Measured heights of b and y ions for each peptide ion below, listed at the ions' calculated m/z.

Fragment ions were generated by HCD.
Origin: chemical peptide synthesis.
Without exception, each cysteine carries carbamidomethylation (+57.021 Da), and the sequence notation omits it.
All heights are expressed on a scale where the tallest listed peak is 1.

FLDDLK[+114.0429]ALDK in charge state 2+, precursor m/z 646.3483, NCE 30
147.113 | 0.09 = y1; 261.160 | 0.26 = b2; 262.140 | 0.14 = y2; 375.224 | 0.07 = y3; 376.187 | 0.09 = b3; 401.245 | 0.02 = y6++;
446.261 | 0.22 = y4; 491.214 | 0.09 = b4; 516.272 | 0.07 = y8++; 572.814 | 0.11 = y9++; 604.298 | 0.03 = b5; 688.399 | 0.24 = y5;
801.483 | 0.15 = y6; 846.436 | 0.04 = b6; 916.510 | 0.22 = y7; 1030.557 | 0.03 = b8; 1031.537 | 1.00 = y8; 1144.621 | 0.12 = y9

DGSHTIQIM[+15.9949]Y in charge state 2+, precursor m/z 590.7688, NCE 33
173.056 | 0.02 = b2; 182.081 | 0.42 = y1; 329.117 | 0.36 = y2; 370.172 | 0.21 = b7++; 397.147 | 0.07 = b4; 426.714 | 0.04 = b8++;
442.201 | 0.06 = y3; 498.194 | 0.23 = b5; 611.278 | 0.24 = b6; 739.337 | 1.00 = b7; 852.421 | 0.47 = b8; 999.456 | 0.10 = b9

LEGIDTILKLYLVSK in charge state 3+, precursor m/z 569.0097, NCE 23
234.145 | 0.01 = y2; 243.134 | 0.23 = b2; 300.155 | 0.01 = b3; 589.381 | 0.02 = y10++; 646.895 | 0.05 = y11++; 703.437 | 0.02 = y12++;
731.948 | 1.00 = y13++; 796.469 | 0.24 = y14++

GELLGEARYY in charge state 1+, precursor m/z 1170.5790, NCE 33
187.071 | 0.16 = b2; 300.155 | 0.41 = b3; 345.145 | 0.10 = y2; 413.239 | 0.06 = b4; 501.246 | 0.09 = y3; 572.283 | 1.00 = y4;
599.304 | 0.09 = b6; 670.341 | 0.05 = b7; 701.325 | 0.05 = y5; 758.347 | 0.07 = y6; 826.442 | 0.59 = b8; 871.431 | 0.12 = y7;
984.515 | 0.82 = y8; 989.505 | 0.21 = b9

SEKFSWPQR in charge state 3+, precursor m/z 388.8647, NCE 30
175.119 | 0.22 = y1; 200.619 | 0.25 = y3++; 217.082 | 0.06 = b2; 303.178 | 0.17 = y2; 345.177 | 0.02 = b3; 400.230 | 1.00 = y3;
492.245 | 0.05 = b4; 579.277 | 0.09 = b5; 586.310 | 0.03 = y4; 673.342 | 0.03 = y5; 820.410 | 0.03 = y6

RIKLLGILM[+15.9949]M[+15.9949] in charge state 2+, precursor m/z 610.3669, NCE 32
166.053 | 0.55 = y1; 270.192 | 0.05 = b2; 313.089 | 1.00 = y2; 397.784 | 0.11 = b7++; 398.287 | 0.13 = b3; 426.173 | 0.38 = y3;
454.326 | 0.10 = b8++; 511.371 | 0.19 = b4; 527.844 | 0.12 = b9++; 539.257 | 0.02 = y4; 596.278 | 0.06 = y5; 624.456 | 0.36 = b5;
681.477 | 0.22 = b6; 709.362 | 0.05 = y6; 794.561 | 0.77 = b7; 822.446 | 0.03 = y7; 907.645 | 0.91 = b8; 1054.681 | 0.22 = b9

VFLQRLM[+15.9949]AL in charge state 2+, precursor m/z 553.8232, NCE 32
132.102 | 0.06 = y1; 203.139 | 0.13 = y2; 247.144 | 0.48 = b2; 350.174 | 0.03 = y3; 360.228 | 0.03 = b3; 430.755 | 0.06 = y7++;
452.757 | 0.03 = b7++; 619.360 | 0.17 = y5; 644.388 | 0.08 = b5; 747.418 | 0.49 = y6; 757.472 | 0.06 = b6; 860.502 | 1.00 = y7;
904.507 | 0.11 = b7; 975.544 | 0.03 = b8; 1007.571 | 0.26 = y8

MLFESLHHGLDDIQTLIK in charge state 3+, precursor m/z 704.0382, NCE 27
147.113 | 0.05 = y1; 245.132 | 0.40 = b2; 260.197 | 0.04 = y2; 373.281 | 0.01 = y3; 392.200 | 0.06 = b3; 474.329 | 0.02 = y4;
498.242 | 0.01 = b8++; 521.243 | 0.02 = b4; 526.753 | 0.02 = b9++; 583.295 | 0.03 = b10++; 602.387 | 0.02 = y5; 626.848 | 0.05 = y11++;
640.808 | 0.03 = b11++; 695.378 | 0.10 = y12++; 715.471 | 0.04 = y6; 751.920 | 0.05 = y13++; 754.864 | 0.01 = b13++; 795.436 | 0.19 = y14++;
818.893 | 0.01 = b14++; 830.498 | 0.03 = y7; 859.957 | 0.23 = y15++; 869.417 | 0.02 = b15++; 925.959 | 0.03 = b16++; 933.491 | 1.00 = y16++;
945.525 | 0.04 = y8; 990.033 | 0.18 = y17++; 1115.631 | 0.05 = y10; 1252.690 | 0.03 = y11